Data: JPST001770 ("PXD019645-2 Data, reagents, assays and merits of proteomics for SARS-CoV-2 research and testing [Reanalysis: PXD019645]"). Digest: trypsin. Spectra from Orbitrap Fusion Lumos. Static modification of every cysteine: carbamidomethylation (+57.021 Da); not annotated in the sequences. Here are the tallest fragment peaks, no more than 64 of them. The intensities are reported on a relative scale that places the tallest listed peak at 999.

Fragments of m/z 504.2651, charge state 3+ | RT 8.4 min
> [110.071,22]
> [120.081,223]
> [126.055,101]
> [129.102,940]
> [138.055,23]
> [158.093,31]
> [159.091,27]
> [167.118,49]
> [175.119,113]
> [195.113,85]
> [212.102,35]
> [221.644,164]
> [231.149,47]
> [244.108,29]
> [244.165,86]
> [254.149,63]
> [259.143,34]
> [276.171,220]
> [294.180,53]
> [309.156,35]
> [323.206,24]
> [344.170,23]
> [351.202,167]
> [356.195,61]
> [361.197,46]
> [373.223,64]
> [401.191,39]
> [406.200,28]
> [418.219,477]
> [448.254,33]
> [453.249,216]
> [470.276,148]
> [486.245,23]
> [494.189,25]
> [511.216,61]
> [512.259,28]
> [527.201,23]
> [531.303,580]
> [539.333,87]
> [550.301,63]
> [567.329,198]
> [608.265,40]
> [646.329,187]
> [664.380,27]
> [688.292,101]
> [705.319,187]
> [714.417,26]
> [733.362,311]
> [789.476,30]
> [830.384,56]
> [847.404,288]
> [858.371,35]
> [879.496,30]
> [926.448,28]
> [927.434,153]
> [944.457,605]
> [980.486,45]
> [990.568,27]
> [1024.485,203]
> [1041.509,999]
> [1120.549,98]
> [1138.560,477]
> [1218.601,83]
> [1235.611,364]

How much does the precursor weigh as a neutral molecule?
1509.773 Da [(m/z − 1.00728) × 3].

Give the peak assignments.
{"175.119": "y1 +R", "361.197": "y2 +W", "418.219": "y3 +G", "531.303": "y4 +I", "646.329": "y5 +D", "733.362": "y6 +S", "847.404": "y7 +N", "944.457": "y8 +P", "1041.509": "y9 +P", "1138.560": "y10 +P", "1235.611": "y11 +P", "276.171": "b2 +FK", "373.223": "b3 +P", "470.276": "b4 +P", "567.329": "b5 +P", "664.380": "b6 +P", "980.486": "b9 +NSD", "158.093": "y1-NH3", "344.170": "y2-NH3", "401.191": "y3-NH3", "830.384": "y7-NH3", "926.448": "y8-H2O", "927.434": "y8-NH3", "1024.485": "y9-NH3", "1120.549": "y10-H2O", "259.143": "b2-NH3", "356.195": "b3-NH3", "453.249": "b4-NH3", "550.301": "b5-NH3", "539.333": "a5", "167.118": "internal-PP-CO", "195.113": "internal-PP", "212.102": "internal-PN", "244.108": "internal-GW", "309.156": "internal-PPN", "323.206": "internal-KPP", "511.216": "internal-PPNSD", "608.265": "internal-PPPNSD", "120.081": "imm F", "159.091": "imm W"}

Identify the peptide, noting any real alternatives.
1. FKPPPPNSDIGWR - strong

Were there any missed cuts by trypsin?
Missed sites: 0.

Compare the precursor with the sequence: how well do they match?
From the calculated m/z, 504.2649, an error of +0.4 ppm follows.